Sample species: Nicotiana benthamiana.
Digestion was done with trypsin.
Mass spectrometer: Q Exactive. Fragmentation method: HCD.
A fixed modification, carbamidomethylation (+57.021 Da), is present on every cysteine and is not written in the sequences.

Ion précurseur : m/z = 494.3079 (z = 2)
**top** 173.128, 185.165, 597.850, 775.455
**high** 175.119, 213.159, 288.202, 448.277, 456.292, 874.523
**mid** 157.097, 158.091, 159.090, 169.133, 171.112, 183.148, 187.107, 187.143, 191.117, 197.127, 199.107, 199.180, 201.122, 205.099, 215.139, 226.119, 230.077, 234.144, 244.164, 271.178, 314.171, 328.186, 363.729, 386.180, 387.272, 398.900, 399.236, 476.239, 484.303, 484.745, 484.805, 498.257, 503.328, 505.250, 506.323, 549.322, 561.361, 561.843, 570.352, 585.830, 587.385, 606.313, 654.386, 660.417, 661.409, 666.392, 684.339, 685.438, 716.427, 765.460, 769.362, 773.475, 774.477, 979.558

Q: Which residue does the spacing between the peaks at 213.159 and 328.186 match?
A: The residue matching the gap of 115.027 is aspartate (D), residue mass 115.027.

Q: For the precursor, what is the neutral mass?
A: That works out to 986.601 Da: (m/z − 1.00728) × 2.

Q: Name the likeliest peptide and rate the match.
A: IVDVISTLK (prob. 98%)

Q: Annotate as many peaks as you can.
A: y7 = 775.46 | a2 = 185.17 | b2 = 213.16 | y4 = 448.28 | y8 = 874.52 | b3 = 328.19 | y5 = 561.36 | int VDV = 314.17

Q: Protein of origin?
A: Pumilio homolog 24 (LOC104246378, A0A1U7YNT1, Nicotiana sylvestris), residues 253 to 261 (other genes whose proteins hold it: 2).

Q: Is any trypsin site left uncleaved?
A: No missed cleavages.